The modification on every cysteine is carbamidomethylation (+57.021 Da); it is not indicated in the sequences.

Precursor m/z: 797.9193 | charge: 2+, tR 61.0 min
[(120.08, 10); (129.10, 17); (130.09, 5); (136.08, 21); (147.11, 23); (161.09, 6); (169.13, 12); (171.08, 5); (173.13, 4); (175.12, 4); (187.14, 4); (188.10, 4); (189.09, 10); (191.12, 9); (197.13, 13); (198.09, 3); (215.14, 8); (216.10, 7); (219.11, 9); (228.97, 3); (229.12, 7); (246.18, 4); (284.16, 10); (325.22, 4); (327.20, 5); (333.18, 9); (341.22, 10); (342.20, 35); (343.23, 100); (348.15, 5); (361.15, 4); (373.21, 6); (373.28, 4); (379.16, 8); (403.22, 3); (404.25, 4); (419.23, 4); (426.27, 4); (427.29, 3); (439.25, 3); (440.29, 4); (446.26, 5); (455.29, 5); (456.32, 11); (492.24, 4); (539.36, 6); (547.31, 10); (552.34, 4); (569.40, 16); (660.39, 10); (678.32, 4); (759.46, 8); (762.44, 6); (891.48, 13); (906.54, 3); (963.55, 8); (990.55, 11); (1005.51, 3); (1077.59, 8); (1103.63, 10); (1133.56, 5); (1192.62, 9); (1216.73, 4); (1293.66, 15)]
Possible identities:
#1 TSITDNGFVLTIGEK (confident, 99%)
PTMs: none; Molecular formula: C70H115N17O25; Bonds covered: 12 of 14; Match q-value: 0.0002; Order taken from the database: T1-S2, G13-E14
Interpreted peaks:
120.08 imm(F)
129.10 y1-H2O
130.09 y1-NH3
147.11 y1
161.09 a2
171.08 b2-H2O
189.09 b2
284.16 b3-H2O
333.18 y3
403.22 b4
427.29 internal-VLTI
446.26 y4
547.31 y5
660.39 y6
759.46 y7
906.54 y8
963.55 y9
1077.59 y10
1192.62 y11
1293.66 y12
Likely co-fragmented peptide: AFELGADVICVSAGGK, 2+, precursor 797.40. Ions: b2 219.11, b3 348.15, y5 419.23, y7 678.32, y10 1005.51, y12 1133.56

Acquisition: Conditions of this sample: organism: Metallosphaera javensis; material: whole cells; treatment: none (host monoculture). The sample was digested using trypsin. Fragment spectra were generated by HCD and measured on Orbitrap Exploris 480.